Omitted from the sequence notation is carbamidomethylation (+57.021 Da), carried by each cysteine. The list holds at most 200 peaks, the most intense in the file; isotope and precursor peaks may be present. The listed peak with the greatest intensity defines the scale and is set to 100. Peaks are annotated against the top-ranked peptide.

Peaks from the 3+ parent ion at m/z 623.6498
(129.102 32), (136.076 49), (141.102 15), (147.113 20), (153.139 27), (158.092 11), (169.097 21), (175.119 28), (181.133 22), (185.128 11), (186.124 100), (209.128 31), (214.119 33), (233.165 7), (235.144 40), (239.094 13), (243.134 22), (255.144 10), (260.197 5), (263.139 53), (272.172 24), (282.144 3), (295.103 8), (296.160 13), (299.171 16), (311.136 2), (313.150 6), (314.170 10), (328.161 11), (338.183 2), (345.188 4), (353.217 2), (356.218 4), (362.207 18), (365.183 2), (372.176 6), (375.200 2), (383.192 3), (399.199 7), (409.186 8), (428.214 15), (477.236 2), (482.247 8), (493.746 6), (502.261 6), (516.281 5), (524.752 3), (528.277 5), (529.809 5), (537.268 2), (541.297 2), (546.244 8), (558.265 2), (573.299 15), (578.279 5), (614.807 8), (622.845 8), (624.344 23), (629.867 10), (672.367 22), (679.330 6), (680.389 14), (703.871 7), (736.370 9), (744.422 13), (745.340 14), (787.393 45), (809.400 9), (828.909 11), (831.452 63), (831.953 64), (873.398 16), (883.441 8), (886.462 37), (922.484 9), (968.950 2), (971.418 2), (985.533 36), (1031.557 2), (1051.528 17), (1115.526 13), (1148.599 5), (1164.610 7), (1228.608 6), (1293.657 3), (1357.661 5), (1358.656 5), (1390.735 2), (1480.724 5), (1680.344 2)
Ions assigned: 175.119: y1 +R | 409.186: y3 +SM[+15.9949] | 546.244: y4 +H | 745.340: y6 +AQ | 873.398: y7 +Q | 493.746: y8^2 +L | 1115.526: y9 +E | 558.265: y9^2 | 1228.608: y10 +I | 614.807: y10^2 | 1357.661: y11 +E | 679.330: y11^2 | 214.119: b2 +NV | 328.161: b3 +N | 399.199: b4 +A | 158.092: y1-NH3 | 345.188: y3-CH4SO | 482.247: y4-CH4SO | 809.400: y7-CH4SO | 922.484: y8-CH4SO | 1051.528: y9-CH4SO | 1164.610: y10-CH4SO | 1293.657: y11-CH4SO | 311.136: b3-NH3 | 186.124: a2 | 296.160: internal-ALE-H2O | 299.171: internal-NAL | 314.170: internal-ALE | 356.218: internal-LEI | 372.176: internal-EIE | 428.214: internal-NALE | 1358.656: y11 iso1
Best candidate: NVNALEIELQAQHSM[+15.9949]R, 0.99
Modified residues: oxidation on M15; Calculated monoisotopic mass: 1867.9210 Da; Error: +3.5 ppm; Bonds covered: 12 of 15; From protein: Keratin 36 (KRT36, A0A452FUX2); Residues: 315-330; Organism: Capra hircus; Neutral mass: 1867.928 Da
Likely co-fragmented peptide: VYVVDVATEPR (2+), giving 263.139: b2 | 272.172: y2 | 362.207: b3 | 502.261: y4 | 573.299: y5 | 672.367: y6 | 787.393: y7 | 886.462: y8 | 985.533: y9 | 1148.599: y10

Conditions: Sample origin: Capra hircus. Conditions of this sample: material: rumen fluid. Proteolysis: trypsin. The experiment used Q Exactive HF as its mass spectrometer.